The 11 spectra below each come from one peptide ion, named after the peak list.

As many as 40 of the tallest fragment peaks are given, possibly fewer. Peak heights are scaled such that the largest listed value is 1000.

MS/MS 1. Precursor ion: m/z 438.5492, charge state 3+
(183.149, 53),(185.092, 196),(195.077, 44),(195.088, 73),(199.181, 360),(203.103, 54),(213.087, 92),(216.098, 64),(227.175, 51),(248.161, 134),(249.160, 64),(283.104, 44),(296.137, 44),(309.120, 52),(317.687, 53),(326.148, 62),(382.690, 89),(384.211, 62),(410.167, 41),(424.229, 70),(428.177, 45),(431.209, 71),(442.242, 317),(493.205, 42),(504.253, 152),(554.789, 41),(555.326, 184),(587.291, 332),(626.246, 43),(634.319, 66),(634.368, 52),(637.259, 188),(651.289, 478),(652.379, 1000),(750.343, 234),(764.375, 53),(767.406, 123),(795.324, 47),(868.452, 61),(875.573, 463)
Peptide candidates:
- ETNTTDPLGHTK (confidence 99%)
Modified residues: none; Explained intensity: 40%; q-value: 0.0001; Measured neutral mass: 1312.626 Da
Fragment ions:
(183.149, 53) <none>,(185.092, 196) <none>,(195.077, 44) <none>,(195.088, 73) <none>,(199.181, 360) <none>,(203.103, 54) <a2>,(213.087, 92) <b2-H2O>,(216.098, 64) <none>,(227.175, 51) <none>,(248.161, 134) <y2>,(249.160, 64) <none>,(283.104, 44) <none>,(296.137, 44) <GHT internal>,(309.120, 52) <none>,(317.687, 53) <y6-H2O 2+>,(326.148, 62) <none>,(382.690, 89) <none>,(384.211, 62) <y7 2+>,(410.167, 41) <none>,(424.229, 70) <y4-H2O>,(428.177, 45) <b4-H2O>,(431.209, 71) <none>,(442.242, 317) <y4>,(493.205, 42) <none>,(504.253, 152) <none>,(554.789, 41) <none>,(555.326, 184) <y5>,(587.291, 332) <none>,(626.246, 43) <none>,(634.319, 66) <none>,(634.368, 52) <y6-H2O>,(637.259, 188) <none>,(651.289, 478) <none>,(652.379, 1000) <y6>,(750.343, 234) <none>,(764.375, 53) <none>,(767.406, 123) <y7>,(795.324, 47) <none>,(868.452, 61) <y8>,(875.573, 463) <none>

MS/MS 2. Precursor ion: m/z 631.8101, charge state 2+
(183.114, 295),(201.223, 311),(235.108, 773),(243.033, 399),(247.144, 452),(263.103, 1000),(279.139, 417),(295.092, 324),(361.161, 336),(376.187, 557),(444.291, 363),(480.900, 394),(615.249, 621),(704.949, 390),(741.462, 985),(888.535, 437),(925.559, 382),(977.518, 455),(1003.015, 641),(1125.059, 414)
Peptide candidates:
- DFLLFYNAIM[+15.9949] (confidence 90%)
Modified residues: oxidation on M10; Explained intensity: 28%; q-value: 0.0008; Measured neutral mass: 1261.606 Da
Fragment ions:
(183.114, 295) <none>,(201.223, 311) <none>,(235.108, 773) <a2>,(243.033, 399) <none>,(247.144, 452) <none>,(263.103, 1000) <b2>,(279.139, 417) <y2>,(295.092, 324) <none>,(361.161, 336) <none>,(376.187, 557) <b3>,(444.291, 363) <none>,(480.900, 394) <none>,(615.249, 621) <none>,(704.949, 390) <none>,(741.462, 985) <none>,(888.535, 437) <none>,(925.559, 382) <none>,(977.518, 455) <none>,(1003.015, 641) <none>,(1125.059, 414) <none>

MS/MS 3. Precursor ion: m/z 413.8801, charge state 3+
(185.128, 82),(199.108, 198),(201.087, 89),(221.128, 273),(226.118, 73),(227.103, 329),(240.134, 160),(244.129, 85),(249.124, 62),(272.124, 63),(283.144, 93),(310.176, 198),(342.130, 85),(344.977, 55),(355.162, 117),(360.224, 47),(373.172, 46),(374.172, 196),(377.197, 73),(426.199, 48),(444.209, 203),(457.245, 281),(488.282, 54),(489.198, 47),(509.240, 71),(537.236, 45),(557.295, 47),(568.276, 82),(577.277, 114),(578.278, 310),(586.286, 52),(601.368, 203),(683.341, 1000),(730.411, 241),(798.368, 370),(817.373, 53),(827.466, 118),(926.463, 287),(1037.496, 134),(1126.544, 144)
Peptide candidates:
- LAEKDPEFYK (confidence 99%)
Modified residues: none; Explained intensity: 66%; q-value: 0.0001; Measured neutral mass: 1238.618 Da
Fragment ions:
(185.128, 82) <b2>,(199.108, 198) <PE-CO internal>,(201.087, 89) <AE internal>,(221.128, 273) <none>,(226.118, 73) <none>,(227.103, 329) <PE internal>,(240.134, 160) <none>,(244.129, 85) <KD internal>,(249.124, 62) <none>,(272.124, 63) <none>,(283.144, 93) <none>,(310.176, 198) <y2>,(342.130, 85) <DPE internal>,(344.977, 55) <none>,(355.162, 117) <EKD-H2O internal>,(360.224, 47) <none>,(373.172, 46) <EKD internal>,(374.172, 196) <PEF internal>,(377.197, 73) <none>,(426.199, 48) <none>,(444.209, 203) <AEKD internal>,(457.245, 281) <y3>,(488.282, 54) <none>,(489.198, 47) <DPEF internal>,(509.240, 71) <none>,(537.236, 45) <PEFY internal>,(557.295, 47) <b5>,(568.276, 82) <y4-H2O>,(577.277, 114) <none>,(578.278, 310) <none>,(586.286, 52) <y4>,(601.368, 203) <none>,(683.341, 1000) <y5>,(730.411, 241) <none>,(798.368, 370) <y6>,(817.373, 53) <none>,(827.466, 118) <none>,(926.463, 287) <y7>,(1037.496, 134) <y8-H2O>,(1126.544, 144) <y9>

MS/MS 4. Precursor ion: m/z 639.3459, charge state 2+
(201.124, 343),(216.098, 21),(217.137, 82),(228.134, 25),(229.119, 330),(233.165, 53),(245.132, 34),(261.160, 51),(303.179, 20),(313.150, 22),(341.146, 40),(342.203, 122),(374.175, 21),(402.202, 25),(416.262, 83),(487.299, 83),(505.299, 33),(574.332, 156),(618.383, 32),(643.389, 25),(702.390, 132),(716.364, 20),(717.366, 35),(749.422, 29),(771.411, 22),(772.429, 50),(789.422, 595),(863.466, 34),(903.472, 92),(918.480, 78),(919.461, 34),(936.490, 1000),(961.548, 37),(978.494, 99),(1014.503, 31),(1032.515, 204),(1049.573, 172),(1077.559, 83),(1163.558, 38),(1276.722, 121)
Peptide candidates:
- DLIFSQSAGALR (confidence 99%)
Modified residues: none; Explained intensity: 73%; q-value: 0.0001; Measured neutral mass: 1276.677 Da
Fragment ions:
(201.124, 343) <a2>,(216.098, 21) <SQ internal>,(217.137, 82) <none>,(228.134, 25) <none>,(229.119, 330) <b2>,(233.165, 53) <IF-CO internal>,(245.132, 34) <none>,(261.160, 51) <IF internal>,(303.179, 20) <none>,(313.150, 22) <none>,(341.146, 40) <none>,(342.203, 122) <b3>,(374.175, 21) <none>,(402.202, 25) <none>,(416.262, 83) <y4>,(487.299, 83) <y5>,(505.299, 33) <none>,(574.332, 156) <y6>,(618.383, 32) <none>,(643.389, 25) <none>,(702.390, 132) <y7>,(716.364, 20) <none>,(717.366, 35) <none>,(749.422, 29) <none>,(771.411, 22) <y8-H2O>,(772.429, 50) <none>,(789.422, 595) <y8>,(863.466, 34) <none>,(903.472, 92) <none>,(918.480, 78) <y9-H2O>,(919.461, 34) <b9>,(936.490, 1000) <y9>,(961.548, 37) <none>,(978.494, 99) <none>,(1014.503, 31) <none>,(1032.515, 204) <none>,(1049.573, 172) <y10>,(1077.559, 83) <none>,(1163.558, 38) <none>,(1276.722, 121) <none>

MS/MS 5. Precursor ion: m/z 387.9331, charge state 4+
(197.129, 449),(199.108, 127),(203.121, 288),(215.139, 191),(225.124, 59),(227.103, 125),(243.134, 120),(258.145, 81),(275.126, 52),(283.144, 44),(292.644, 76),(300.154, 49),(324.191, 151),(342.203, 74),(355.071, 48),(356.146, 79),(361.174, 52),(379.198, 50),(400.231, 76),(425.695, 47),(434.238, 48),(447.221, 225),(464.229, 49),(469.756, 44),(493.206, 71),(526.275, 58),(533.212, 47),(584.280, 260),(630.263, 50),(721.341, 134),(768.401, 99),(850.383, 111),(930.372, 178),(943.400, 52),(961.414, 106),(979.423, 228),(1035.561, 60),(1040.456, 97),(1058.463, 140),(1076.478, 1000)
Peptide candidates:
- EIVMPEEHHGNEK (confidence 99%)
Modified residues: none; Explained intensity: 68%; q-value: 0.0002; Measured neutral mass: 1547.703 Da
Fragment ions:
(197.129, 449) <none>,(199.108, 127) <PE-CO internal>,(203.121, 288) <none>,(215.139, 191) <a2>,(225.124, 59) <b2-H2O>,(227.103, 125) <PE internal>,(243.134, 120) <b2>,(258.145, 81) <y2-H2O>,(275.126, 52) <HH internal>,(283.144, 44) <none>,(292.644, 76) <y5 2+>,(300.154, 49) <none>,(324.191, 151) <b3-H2O>,(342.203, 74) <b3>,(355.071, 48) <none>,(356.146, 79) <PEE internal>,(361.174, 52) <y6 2+>,(379.198, 50) <none>,(400.231, 76) <none>,(425.695, 47) <y7 2+>,(434.238, 48) <none>,(447.221, 225) <y4>,(464.229, 49) <none>,(469.756, 44) <none>,(493.206, 71) <PEEH internal>,(526.275, 58) <none>,(533.212, 47) <EEHH internal>,(584.280, 260) <y5>,(630.263, 50) <PEEHH internal>,(721.341, 134) <y6>,(768.401, 99) <none>,(850.383, 111) <y7>,(930.372, 178) <none>,(943.400, 52) <none>,(961.414, 106) <y8-H2O>,(979.423, 228) <y8>,(1035.561, 60) <none>,(1040.456, 97) <none>,(1058.463, 140) <y9-H2O>,(1076.478, 1000) <y9>

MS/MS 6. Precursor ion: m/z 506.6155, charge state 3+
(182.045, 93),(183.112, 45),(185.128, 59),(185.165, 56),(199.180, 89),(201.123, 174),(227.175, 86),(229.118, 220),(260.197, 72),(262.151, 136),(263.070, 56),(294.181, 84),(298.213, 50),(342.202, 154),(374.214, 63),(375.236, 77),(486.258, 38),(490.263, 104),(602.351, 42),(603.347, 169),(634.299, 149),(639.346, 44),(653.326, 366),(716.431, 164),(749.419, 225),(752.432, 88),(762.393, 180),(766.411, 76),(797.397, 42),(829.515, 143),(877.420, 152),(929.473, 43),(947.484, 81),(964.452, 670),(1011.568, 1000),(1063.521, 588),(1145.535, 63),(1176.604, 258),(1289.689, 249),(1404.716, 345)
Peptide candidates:
- LKPEGNLLYDTVR (confidence 90%)
Modified residues: none; Explained intensity: 11%; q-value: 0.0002; Measured neutral mass: 1516.825 Da
Fragment ions:
(182.045, 93) <none>,(183.112, 45) <none>,(185.128, 59) <none>,(185.165, 56) <none>,(199.180, 89) <none>,(201.123, 174) <none>,(227.175, 86) <none>,(229.118, 220) <none>,(260.197, 72) <none>,(262.151, 136) <none>,(263.070, 56) <none>,(294.181, 84) <none>,(298.213, 50) <none>,(342.202, 154) <none>,(374.214, 63) <none>,(375.236, 77) <y3>,(486.258, 38) <none>,(490.263, 104) <y4>,(602.351, 42) <none>,(603.347, 169) <none>,(634.299, 149) <none>,(639.346, 44) <b6>,(653.326, 366) <y5>,(716.431, 164) <none>,(749.419, 225) <none>,(752.432, 88) <b7>,(762.393, 180) <none>,(766.411, 76) <y6>,(797.397, 42) <none>,(829.515, 143) <none>,(877.420, 152) <none>,(929.473, 43) <none>,(947.484, 81) <none>,(964.452, 670) <none>,(1011.568, 1000) <none>,(1063.521, 588) <none>,(1145.535, 63) <none>,(1176.604, 258) <none>,(1289.689, 249) <none>,(1404.716, 345) <none>

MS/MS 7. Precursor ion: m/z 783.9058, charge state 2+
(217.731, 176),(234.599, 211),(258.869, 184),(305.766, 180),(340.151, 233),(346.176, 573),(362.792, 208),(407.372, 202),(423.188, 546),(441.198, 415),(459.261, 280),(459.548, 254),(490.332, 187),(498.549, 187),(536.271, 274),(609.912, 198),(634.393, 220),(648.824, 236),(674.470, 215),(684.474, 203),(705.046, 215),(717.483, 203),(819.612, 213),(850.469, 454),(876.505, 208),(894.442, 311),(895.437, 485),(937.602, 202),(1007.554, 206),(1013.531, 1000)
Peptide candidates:
- [-17.0265]-QLDTLYSEIFNLK (confidence 90%)
Modified residues: cyclisation to pyroglutamate on the N-terminus; Explained intensity: 36%; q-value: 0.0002; Measured neutral mass: 1565.797 Da
Fragment ions:
(217.731, 176) <none>,(234.599, 211) <none>,(258.869, 184) <none>,(305.766, 180) <none>,(340.151, 233) <b3>,(346.176, 573) <none>,(362.792, 208) <none>,(407.372, 202) <none>,(423.188, 546) <b4-H2O>,(441.198, 415) <b4>,(459.261, 280) <none>,(459.548, 254) <none>,(490.332, 187) <none>,(498.549, 187) <none>,(536.271, 274) <b5-H2O>,(609.912, 198) <none>,(634.393, 220) <y5>,(648.824, 236) <none>,(674.470, 215) <none>,(684.474, 203) <none>,(705.046, 215) <none>,(717.483, 203) <none>,(819.612, 213) <none>,(850.469, 454) <y7>,(876.505, 208) <none>,(894.442, 311) <none>,(895.437, 485) <none>,(937.602, 202) <none>,(1007.554, 206) <none>,(1013.531, 1000) <y8>

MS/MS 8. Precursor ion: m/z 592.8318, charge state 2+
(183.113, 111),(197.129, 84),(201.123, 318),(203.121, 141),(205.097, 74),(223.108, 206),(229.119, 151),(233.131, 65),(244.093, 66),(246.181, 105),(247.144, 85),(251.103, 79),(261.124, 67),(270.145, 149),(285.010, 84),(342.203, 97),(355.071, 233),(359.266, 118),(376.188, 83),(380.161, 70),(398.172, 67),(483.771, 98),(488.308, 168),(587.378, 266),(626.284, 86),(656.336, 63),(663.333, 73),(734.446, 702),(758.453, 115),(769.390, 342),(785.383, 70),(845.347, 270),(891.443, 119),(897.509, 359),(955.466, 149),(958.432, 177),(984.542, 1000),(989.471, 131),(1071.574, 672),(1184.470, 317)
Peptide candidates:
- LSSYFVELVK (confidence 99%)
Modified residues: none; Explained intensity: 64%; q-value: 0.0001; Measured neutral mass: 1183.649 Da
Fragment ions:
(183.113, 111) <b2-H2O>,(197.129, 84) <none>,(201.123, 318) <b2>,(203.121, 141) <none>,(205.097, 74) <none>,(223.108, 206) <SY-CO internal>,(229.119, 151) <VE internal>,(233.131, 65) <none>,(244.093, 66) <none>,(246.181, 105) <y2>,(247.144, 85) <FV internal>,(251.103, 79) <SY internal>,(261.124, 67) <none>,(270.145, 149) <b3-H2O>,(285.010, 84) <none>,(342.203, 97) <VEL internal>,(355.071, 233) <none>,(359.266, 118) <y3>,(376.188, 83) <FVE internal>,(380.161, 70) <SYF-H2O internal>,(398.172, 67) <SYF internal>,(483.771, 98) <y8-H2O 2+>,(488.308, 168) <y4>,(587.378, 266) <y5>,(626.284, 86) <none>,(656.336, 63) <none>,(663.333, 73) <none>,(734.446, 702) <y6>,(758.453, 115) <none>,(769.390, 342) <none>,(785.383, 70) <none>,(845.347, 270) <none>,(891.443, 119) <none>,(897.509, 359) <y7>,(955.466, 149) <none>,(958.432, 177) <none>,(984.542, 1000) <y8>,(989.471, 131) <none>,(1071.574, 672) <y9>,(1184.470, 317) <none>

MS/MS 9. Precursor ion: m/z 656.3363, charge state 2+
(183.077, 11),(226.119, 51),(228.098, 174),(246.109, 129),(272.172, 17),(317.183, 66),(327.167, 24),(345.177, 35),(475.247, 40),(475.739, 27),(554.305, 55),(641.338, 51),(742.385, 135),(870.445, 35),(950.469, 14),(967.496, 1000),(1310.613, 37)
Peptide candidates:
- SSAVPQTSPGQPR (confidence 99%)
Modified residues: none; Explained intensity: 97%; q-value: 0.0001; Measured neutral mass: 1310.658 Da
Fragment ions:
(183.077, 11) <none>,(226.119, 51) <PQ internal>,(228.098, 174) <b3-H2O>,(246.109, 129) <b3>,(272.172, 17) <y2>,(317.183, 66) <a4>,(327.167, 24) <b4-H2O>,(345.177, 35) <b4>,(475.247, 40) <y9-H2O 2+>,(475.739, 27) <y9-NH3 2+>,(554.305, 55) <y5>,(641.338, 51) <y6>,(742.385, 135) <y7>,(870.445, 35) <y8>,(950.469, 14) <y9-NH3>,(967.496, 1000) <y9>,(1310.613, 37) <none>

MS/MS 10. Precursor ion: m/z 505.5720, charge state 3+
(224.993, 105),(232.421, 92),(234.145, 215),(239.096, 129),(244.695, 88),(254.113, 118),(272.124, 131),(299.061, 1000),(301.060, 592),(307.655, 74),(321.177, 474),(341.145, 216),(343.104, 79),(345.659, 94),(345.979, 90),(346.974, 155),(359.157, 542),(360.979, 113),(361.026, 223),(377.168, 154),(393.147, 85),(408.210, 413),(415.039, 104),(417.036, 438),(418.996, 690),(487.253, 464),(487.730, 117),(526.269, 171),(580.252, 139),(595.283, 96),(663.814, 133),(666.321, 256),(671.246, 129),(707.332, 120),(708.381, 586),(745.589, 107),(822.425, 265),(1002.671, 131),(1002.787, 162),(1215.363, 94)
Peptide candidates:
- TSGSMTQNPHEVAR (confidence 90%)
Modified residues: none; Explained intensity: 14%; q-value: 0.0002; Measured neutral mass: 1513.694 Da
Fragment ions:
(224.993, 105) <none>,(232.421, 92) <none>,(234.145, 215) <none>,(239.096, 129) <none>,(244.695, 88) <none>,(254.113, 118) <none>,(272.124, 131) <none>,(299.061, 1000) <none>,(301.060, 592) <none>,(307.655, 74) <none>,(321.177, 474) <none>,(341.145, 216) <none>,(343.104, 79) <none>,(345.659, 94) <none>,(345.979, 90) <none>,(346.974, 155) <none>,(359.157, 542) <none>,(360.979, 113) <none>,(361.026, 223) <none>,(377.168, 154) <none>,(393.147, 85) <none>,(408.210, 413) <none>,(415.039, 104) <none>,(417.036, 438) <none>,(418.996, 690) <none>,(487.253, 464) <none>,(487.730, 117) <none>,(526.269, 171) <y9 2+>,(580.252, 139) <none>,(595.283, 96) <none>,(663.814, 133) <y12 2+>,(666.321, 256) <none>,(671.246, 129) <none>,(707.332, 120) <y13 2+>,(708.381, 586) <y6>,(745.589, 107) <none>,(822.425, 265) <y7>,(1002.671, 131) <none>,(1002.787, 162) <none>,(1215.363, 94) <none>

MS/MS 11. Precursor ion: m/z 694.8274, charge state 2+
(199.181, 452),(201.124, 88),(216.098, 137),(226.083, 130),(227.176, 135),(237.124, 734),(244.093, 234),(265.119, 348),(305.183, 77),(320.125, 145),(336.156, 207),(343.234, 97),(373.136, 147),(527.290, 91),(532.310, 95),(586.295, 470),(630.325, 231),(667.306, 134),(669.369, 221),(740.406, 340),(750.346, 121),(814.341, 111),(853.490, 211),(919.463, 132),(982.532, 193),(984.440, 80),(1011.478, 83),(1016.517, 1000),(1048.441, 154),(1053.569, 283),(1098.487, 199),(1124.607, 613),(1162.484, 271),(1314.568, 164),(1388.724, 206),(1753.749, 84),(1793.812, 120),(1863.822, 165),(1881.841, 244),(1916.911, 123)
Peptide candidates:
- IINSFM[+15.9949]YNDQK (confidence 85%)
- NEEPSFVPGQER (confidence 5%)
The fragments do not clearly separate these candidates.
Modified residues: oxidation on M6; Explained intensity: 18%; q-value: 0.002; Measured neutral mass: 1387.640 Da
Fragment ions, taking the likeliest candidate:
(199.181, 452) <a2>,(201.124, 88) <none>,(216.098, 137) <none>,(226.083, 130) <none>,(227.176, 135) <b2>,(237.124, 734) <none>,(244.093, 234) <none>,(265.119, 348) <none>,(305.183, 77) <none>,(320.125, 145) <none>,(336.156, 207) <none>,(343.234, 97) <none>,(373.136, 147) <none>,(527.290, 91) <none>,(532.310, 95) <none>,(586.295, 470) <none>,(630.325, 231) <none>,(667.306, 134) <y5>,(669.369, 221) <none>,(740.406, 340) <none>,(750.346, 121) <y6-CH4SO>,(814.341, 111) <y6>,(853.490, 211) <none>,(919.463, 132) <none>,(982.532, 193) <none>,(984.440, 80) <y8-CH4SO>,(1011.478, 83) <none>,(1016.517, 1000) <none>,(1048.441, 154) <y8>,(1053.569, 283) <none>,(1098.487, 199) <y9-CH4SO>,(1124.607, 613) <none>,(1162.484, 271) <y9>,(1314.568, 164) <none>,(1388.724, 206) <none>,(1753.749, 84) <none>,(1793.812, 120) <none>,(1863.822, 165) <none>,(1881.841, 244) <none>,(1916.911, 123) <none>

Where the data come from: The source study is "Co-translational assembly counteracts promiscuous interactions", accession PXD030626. Sample: Saccharomyces cerevisiae. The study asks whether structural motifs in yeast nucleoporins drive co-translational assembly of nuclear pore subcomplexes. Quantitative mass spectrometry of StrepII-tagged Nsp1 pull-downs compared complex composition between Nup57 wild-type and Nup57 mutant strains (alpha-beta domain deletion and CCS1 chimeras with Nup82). Strep-Tactin affinity pull-down eluates reduced (TCEP), alkylated (IAA), S-trap tryptic digestion, OASIS desalting; nano-LC C18 (50 cm) 90 min gradient, data-dependent HCD on Orbitrap Fusion Lumos. Protease used: trypsin. Spectra were acquired on Orbitrap Fusion Lumos. Fragment peaks have been charge-reduced to 1+ wherever their charge could be determined.